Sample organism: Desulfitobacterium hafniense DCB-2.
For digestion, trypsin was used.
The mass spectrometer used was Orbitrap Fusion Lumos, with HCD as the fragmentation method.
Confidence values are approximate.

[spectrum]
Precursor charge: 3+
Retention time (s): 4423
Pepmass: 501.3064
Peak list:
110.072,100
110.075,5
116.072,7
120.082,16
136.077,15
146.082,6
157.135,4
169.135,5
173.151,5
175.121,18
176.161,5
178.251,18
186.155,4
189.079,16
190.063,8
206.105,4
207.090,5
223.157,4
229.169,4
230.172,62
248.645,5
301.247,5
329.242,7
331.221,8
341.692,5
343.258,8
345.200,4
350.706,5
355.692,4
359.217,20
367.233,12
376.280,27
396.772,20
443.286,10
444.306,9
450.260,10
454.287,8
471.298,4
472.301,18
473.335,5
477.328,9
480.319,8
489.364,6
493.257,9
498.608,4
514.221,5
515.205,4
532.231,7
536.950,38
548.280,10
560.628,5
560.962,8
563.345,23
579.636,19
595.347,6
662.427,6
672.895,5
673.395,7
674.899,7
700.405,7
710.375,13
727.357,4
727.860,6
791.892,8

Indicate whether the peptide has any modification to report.
Reportable modification: yes; a TMT 6/10/11-plex tag on the N-terminus and a TMT 6/10/11-plex tag on K7.

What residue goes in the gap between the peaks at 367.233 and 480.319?
The observed gap, 113.086, agrees with the residue mass of leucine or isoleucine (L/I), 113.084.

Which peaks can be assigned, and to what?
  175.121 y1
  396.772 y4^2
  454.287 y5^2
  367.233 b1
  480.319 b2
  595.347 b3
  710.375 b4
  355.692 b4^2
  662.427 y3-NH3
  110.072 Imm-H
  120.082 Imm-F
  230.172 tag ion

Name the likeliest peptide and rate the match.
[TMT6plex]-HIDDIFK[TMT6plex]R 0.95

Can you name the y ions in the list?
y1, y4 and y5.